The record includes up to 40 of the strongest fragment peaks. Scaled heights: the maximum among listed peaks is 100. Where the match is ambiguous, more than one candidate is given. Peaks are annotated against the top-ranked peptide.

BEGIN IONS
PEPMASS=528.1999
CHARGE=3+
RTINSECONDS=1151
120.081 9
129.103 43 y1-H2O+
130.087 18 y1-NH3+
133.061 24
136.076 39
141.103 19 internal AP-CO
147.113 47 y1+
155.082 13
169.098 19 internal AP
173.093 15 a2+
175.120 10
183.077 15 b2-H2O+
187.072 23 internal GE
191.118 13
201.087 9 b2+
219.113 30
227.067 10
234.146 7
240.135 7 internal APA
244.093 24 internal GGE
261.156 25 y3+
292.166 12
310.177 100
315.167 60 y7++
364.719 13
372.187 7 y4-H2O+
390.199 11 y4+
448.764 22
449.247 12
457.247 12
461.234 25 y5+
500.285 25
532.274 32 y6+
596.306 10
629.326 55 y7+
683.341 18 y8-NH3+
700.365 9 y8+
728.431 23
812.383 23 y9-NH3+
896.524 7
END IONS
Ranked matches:
* EAGEGGEAEAPAAEGGK + an iron(III) ion in place of three protons (+52.911 Da) (site open) [high, 90%]
Source protein: Myristoylated alanine-rich C-kinase substrate (MARCKS, P29966)
Location: 177-193
Protein's organism: Homo sapiens
Observed mass: 1581.578 Da

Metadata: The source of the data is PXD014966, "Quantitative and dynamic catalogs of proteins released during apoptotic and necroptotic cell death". Sample origin: Homo sapiens. Proteins were subjected to digestion with trypsin. Peptide fragmentation: HCD.